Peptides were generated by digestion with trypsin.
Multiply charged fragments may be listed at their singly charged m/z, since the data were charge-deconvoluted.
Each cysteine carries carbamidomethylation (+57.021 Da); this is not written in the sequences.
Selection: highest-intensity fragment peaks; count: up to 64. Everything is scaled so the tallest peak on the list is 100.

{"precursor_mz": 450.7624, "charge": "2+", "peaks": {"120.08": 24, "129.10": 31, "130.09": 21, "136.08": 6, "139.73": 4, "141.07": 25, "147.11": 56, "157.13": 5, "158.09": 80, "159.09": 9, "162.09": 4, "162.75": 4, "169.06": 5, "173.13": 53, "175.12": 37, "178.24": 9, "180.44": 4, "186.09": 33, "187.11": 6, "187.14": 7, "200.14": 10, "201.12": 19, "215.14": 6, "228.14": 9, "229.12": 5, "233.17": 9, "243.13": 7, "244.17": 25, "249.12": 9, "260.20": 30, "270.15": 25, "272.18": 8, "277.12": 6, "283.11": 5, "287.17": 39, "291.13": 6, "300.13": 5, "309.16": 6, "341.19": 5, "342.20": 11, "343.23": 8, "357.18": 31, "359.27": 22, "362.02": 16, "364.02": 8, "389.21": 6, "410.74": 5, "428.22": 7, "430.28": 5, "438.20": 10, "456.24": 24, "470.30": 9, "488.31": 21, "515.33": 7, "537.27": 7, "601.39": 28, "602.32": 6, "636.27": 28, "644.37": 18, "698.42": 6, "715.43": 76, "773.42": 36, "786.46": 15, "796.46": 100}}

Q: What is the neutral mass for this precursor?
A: 899.510 Da, the result of (m/z minus 1.00728) times 2.

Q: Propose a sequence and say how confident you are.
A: {"NANIEVIK": "99%"}

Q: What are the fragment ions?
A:
| m/z | ion |
|---|---|
| 147.11 | y1 |
| 260.20 | y2 |
| 359.27 | y3 |
| 488.31 | y4 |
| 601.39 | y5 |
| 715.43 | y6 |
| 186.09 | b2 |
| 300.13 | b3 |
| 129.10 | y1-H2O |
| 130.09 | y1-NH3 |
| 470.30 | y4-H2O |
| 169.06 | b2-NH3 |
| 283.11 | b3-NH3 |
| 158.09 | a2 |
| 342.20 | internal-IEV |
| 357.18 | internal-NIE |
| 428.22 | internal-ANIE |
| 456.24 | internal-NIEV |